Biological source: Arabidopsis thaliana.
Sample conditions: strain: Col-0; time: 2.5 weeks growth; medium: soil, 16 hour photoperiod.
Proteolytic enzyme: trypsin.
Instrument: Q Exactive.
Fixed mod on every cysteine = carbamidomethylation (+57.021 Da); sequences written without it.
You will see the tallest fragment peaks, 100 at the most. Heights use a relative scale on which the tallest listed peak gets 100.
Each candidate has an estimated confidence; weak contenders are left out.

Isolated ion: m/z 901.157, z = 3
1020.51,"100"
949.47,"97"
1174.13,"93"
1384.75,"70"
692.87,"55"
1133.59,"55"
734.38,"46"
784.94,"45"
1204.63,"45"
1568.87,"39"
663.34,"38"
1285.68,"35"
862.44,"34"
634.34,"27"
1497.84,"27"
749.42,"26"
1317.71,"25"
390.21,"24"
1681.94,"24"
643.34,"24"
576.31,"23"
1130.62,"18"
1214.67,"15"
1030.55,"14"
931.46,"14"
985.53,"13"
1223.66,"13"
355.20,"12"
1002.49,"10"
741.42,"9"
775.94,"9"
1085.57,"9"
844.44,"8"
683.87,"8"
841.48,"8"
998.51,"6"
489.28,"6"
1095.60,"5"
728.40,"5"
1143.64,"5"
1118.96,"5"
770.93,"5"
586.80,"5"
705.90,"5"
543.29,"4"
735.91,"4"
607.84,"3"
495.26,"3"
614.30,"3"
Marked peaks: y3 = 390.21, y4 = 489.28, y5 = 576.31, y6 = 663.34, y7 = 734.38, y8 = 862.44, y9 = 949.47, y10 = 1020.51, y11 = 1133.59, y12 = 1204.63, y13 = 1317.71, y22²⁺ = 1130.62, y23²⁺ = 1174.13, y24²⁺ = 1223.66, b4 = 355.20, b11 = 1085.57, b11²⁺ = 543.29, b12²⁺ = 586.80, b13 = 1285.68, b13²⁺ = 643.34, b14 = 1384.75, b14²⁺ = 692.87, b15 = 1497.84, b15²⁺ = 749.42, b16 = 1568.87, b16²⁺ = 784.94, b17 = 1681.94, b17²⁺ = 841.48, y8-H2O = 844.44, y9-H2O = 931.46, y10-H2O = 1002.49, y24-H2O²⁺ = 1214.67, b6-H2O = 495.26, b13-H2O²⁺ = 634.34, b14-H2O²⁺ = 683.87, b16-H2O²⁺ = 775.94
Shortlist:
#1 SPAVSATESRVSLVLALASQASSVSQR (prob. 0.99)
PTMs: none
Elemental formula: C113H197N35O41
Calculated monoisotopic mass: 2700.4406 Da
Backbone bonds with an ion: 17 of 26
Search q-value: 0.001
Cleavage: one end was not made by the enzyme
Order not fixed by the main ion series: S1-A3, A6-V11, S25-R27